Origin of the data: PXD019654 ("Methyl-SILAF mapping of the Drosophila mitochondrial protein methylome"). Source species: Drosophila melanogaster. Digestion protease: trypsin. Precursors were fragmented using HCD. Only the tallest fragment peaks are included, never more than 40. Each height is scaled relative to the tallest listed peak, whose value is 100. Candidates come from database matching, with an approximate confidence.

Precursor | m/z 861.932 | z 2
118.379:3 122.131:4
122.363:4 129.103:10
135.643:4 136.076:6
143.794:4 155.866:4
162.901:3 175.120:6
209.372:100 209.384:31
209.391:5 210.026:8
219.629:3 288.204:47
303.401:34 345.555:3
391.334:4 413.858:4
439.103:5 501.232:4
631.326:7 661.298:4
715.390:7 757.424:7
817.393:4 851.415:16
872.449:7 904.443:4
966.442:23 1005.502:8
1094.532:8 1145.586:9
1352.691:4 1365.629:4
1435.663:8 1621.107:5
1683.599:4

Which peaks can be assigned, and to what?
y1 at 175.120 | y2 at 288.204 | y5 at 631.326 | y7 at 851.415 | y8 at 966.442 | y9 at 1094.532 | b5 at 501.232 | b7 at 757.424 | b8 at 872.449 | b13 at 1435.663 | imm. Y at 136.076

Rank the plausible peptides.
1. LGENSKKN[+0.9840]GYPMDIR (prob. 0.99)

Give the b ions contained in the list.
b5, b7, b8 and b13.

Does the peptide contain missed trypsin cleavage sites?
2 left uncut: after K6 and K7.